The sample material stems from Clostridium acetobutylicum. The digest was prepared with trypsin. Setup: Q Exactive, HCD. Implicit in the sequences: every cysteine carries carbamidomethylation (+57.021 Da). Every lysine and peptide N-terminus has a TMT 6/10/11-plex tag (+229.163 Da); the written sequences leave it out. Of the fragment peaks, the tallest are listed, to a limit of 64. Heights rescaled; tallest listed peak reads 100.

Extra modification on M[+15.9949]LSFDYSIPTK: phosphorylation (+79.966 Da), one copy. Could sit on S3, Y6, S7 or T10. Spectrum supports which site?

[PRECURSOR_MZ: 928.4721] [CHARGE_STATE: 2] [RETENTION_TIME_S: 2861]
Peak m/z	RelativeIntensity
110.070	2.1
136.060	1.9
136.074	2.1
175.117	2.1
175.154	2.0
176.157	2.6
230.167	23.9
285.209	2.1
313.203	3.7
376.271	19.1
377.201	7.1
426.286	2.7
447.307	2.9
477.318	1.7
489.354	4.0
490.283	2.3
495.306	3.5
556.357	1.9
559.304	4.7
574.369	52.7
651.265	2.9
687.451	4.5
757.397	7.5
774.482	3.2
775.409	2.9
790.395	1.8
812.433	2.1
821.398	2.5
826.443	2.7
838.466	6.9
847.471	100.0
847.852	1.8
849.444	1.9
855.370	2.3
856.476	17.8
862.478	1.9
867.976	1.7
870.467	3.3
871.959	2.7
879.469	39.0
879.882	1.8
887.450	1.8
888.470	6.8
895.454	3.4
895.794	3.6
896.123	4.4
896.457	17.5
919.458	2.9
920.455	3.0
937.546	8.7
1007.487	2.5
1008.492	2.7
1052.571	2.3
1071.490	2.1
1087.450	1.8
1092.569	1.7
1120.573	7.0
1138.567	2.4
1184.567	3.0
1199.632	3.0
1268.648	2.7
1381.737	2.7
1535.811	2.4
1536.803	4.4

S3, not Y6, is consistent with y6 at 937.546, y7 at 1052.571 and y8 at 1199.632. Ion evidence (y5 at 774.482, y6 at 937.546 and y8 at 1199.632) fits S3, not S7. A modification at S3 accounts for y3 at 574.369, y4 at 687.451 and y6 at 937.546, whereas one at T10 does not. The modification is on S3: M[+15.9949]LS[+79.9663]FDYSIPTK.

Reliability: 0.99
Peaks accounted for: Y immonium (136.074) | intact tag (230.167) | y1 (376.271) | b1 (377.201) | b2-CH4SO (426.286) | y2 (477.318) | b2 (490.283) | y3-H2O (556.357) | b3-H3PO4 (559.304) | y3 (574.369) | y4 (687.451) | y5 (774.482) | b5-H3PO4 (821.398) | b5-CH4SO (855.370) | prec-H3PO4(2+) (879.469) | prec-CH4SO(2+) (896.457) | prec-H2O(2+) (919.458) | y6 (937.546) | y7 (1052.571) | b7-H3PO4 (1071.490) | b8-H3PO4 (1184.567) | y8 (1199.632) | y9-H3PO4 (1268.648) | y10-H3PO4 (1381.737)